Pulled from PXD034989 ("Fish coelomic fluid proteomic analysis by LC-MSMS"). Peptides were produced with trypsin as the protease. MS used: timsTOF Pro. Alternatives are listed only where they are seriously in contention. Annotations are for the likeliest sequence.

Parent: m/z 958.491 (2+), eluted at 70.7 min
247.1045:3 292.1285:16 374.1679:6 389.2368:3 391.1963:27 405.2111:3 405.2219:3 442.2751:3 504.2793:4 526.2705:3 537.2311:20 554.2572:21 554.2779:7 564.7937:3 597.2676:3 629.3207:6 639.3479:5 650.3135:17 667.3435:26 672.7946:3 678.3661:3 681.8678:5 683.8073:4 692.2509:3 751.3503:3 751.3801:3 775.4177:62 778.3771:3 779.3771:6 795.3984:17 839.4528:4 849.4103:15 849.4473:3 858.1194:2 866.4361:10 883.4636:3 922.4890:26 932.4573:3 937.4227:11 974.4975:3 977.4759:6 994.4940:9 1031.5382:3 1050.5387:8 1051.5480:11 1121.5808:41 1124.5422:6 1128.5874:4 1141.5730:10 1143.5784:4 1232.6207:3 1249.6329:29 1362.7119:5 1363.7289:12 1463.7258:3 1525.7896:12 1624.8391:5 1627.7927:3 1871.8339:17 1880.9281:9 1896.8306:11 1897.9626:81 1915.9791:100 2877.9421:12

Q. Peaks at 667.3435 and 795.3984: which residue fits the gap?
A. The distance between the peaks is 128.0549, which fits the residue mass of glutamine (Q), 128.0586.

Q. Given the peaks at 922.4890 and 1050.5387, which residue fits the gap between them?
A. A residue mass of 128.0586, that of glutamine (Q), matches the observed gap of 128.0497.

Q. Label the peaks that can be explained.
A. 389.2368 y3 +LEK, 678.3661 y6 +STT, 775.4177 y7 +P, 922.4890 y8 +F, 1050.5387 y9 +Q, 1121.5808 y10 +A, 1249.6329 y11 +Q, 1362.7119 y12 +L, 681.8678 y12++, 1525.7896 y13 +Y, 1624.8391 y14 +V, 292.1285 b2 +QY, 391.1963 b3 +V, 554.2572 b4 +Y, 667.3435 b5 +L, 795.3984 b6 +Q, 866.4361 b7 +A, 994.4940 b8 +Q, 1141.5730 b9 +F, 1232.6207 y11-NH3, 374.1679 b3-NH3, 537.2311 b4-NH3, 650.3135 b5-NH3, 778.3771 b6-NH3, 849.4103 b7-NH3, 977.4759 b8-NH3, 1124.5422 b9-NH3, 639.3479 a5, 1915.9791 prec, 405.2111 int YLQ, 504.2793 int VYLQ

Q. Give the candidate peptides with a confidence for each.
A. QYVYLQAQFPSTTLEK, secure

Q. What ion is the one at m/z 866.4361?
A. The ion at m/z 866.4361 is b7, corresponding to the first 7 residues (QYVYLQA), charge 1+.

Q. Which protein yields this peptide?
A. Complement C3-like (LOC113097362, A0A6P6PBT4, Carassius auratus), residues 108 to 123 (shared; other genes: 2).

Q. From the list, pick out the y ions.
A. y3, y6, y7, y8, y9, y10, y11, y12, y13 and y14.